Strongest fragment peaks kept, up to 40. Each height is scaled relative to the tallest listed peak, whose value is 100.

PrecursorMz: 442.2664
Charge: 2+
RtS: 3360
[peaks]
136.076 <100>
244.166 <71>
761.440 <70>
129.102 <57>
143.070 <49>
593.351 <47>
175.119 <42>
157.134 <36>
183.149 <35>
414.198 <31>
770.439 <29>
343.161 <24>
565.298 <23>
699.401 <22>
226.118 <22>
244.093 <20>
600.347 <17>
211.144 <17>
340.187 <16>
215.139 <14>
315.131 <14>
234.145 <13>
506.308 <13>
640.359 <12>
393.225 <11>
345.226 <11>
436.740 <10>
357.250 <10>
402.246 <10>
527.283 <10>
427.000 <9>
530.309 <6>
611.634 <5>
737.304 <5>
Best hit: IADQVIPK
Certainty: 98%
Chemical formula: C40H70N10O12
Calculated monoisotopic mass: 882.5175 Da
Mass error: +0.9 ppm
Cleavages seen: 4 of 7
Source protein: DNA-directed RNA polymerase III subunit RPC2 (POLR3B, Q9NW08)
Residues: 387-394
Taxon: Homo sapiens
Measured neutral mass: 882.518 Da
Annotated peaks: 129.10 [y1-H2O], 157.13 [a2], 244.17 [y2], 315.13 [int(ADQ)], 343.16 [int(DQV)], 357.25 [y3], 414.20 [int(ADQV)], 527.28 [b5], 640.36 [b6], 699.40 [y6], 770.44 [y7]

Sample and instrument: Sample origin: Homo sapiens. Sample conditions: strain: MDA-MB-231; material: cell lysate; extract: RNA pull-down with biotinylated antisense probe, on-bead tryptic digest. Proteins were digested with trypsin. The spectra come from Orbitrap Exploris 480, and fragmentation was by HCD.